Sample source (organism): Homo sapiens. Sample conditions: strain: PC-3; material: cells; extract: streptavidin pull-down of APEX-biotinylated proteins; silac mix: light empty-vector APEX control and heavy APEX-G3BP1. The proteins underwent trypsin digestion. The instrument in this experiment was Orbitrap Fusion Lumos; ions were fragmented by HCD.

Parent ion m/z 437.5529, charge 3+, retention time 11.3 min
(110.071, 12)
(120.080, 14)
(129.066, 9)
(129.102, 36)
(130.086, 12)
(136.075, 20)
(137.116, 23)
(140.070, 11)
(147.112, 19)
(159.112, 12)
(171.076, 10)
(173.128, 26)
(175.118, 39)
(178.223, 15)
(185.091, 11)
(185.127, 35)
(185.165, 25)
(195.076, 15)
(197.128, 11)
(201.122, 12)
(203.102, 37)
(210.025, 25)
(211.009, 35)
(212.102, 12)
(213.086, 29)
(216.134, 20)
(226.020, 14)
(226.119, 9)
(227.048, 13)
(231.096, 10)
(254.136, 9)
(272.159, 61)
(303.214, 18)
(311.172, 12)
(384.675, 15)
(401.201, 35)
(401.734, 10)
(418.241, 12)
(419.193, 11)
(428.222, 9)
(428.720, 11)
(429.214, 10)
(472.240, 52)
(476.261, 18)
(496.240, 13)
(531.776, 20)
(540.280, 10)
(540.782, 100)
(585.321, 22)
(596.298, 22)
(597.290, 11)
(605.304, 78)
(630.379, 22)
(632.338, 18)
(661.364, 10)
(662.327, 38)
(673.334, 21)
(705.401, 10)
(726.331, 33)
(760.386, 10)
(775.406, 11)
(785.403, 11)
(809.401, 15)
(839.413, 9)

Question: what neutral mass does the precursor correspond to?
1309.637 Da = 3 × (m/z − 1.00728).

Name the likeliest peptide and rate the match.
* TEER(+10)AELAESR(+10) [0.99]

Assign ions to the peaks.
y1+ 185.127
y2+ 272.159
y3+ 401.201
y4+ 472.240
y5+ 585.321
y7+ 785.403
y8++ 476.261
y9++ 540.782
y10++ 605.304
b2+ 231.096
b5+ 597.290
b6+ 726.331
b7+ 839.413
y9-H2O++ 531.776
y10-H2O++ 596.298
b2-H2O+ 213.086
a2+ 203.102
int EER(+10)A 496.240

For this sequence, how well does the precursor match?
The m/z should be 437.5532 in theory, so the error is -0.6 ppm.

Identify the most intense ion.
You are looking at y9++ at m/z 540.782, which corresponds to the last 9 residues (ERAELAESR), charge 2+.

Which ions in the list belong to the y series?
y1, y2, y3, y4, y5, y7, y8, y9 and y10.

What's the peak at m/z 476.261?
The peak at m/z 476.261 belongs to y8++, i.e. the last 8 residues (RAELAESR), charge 2+.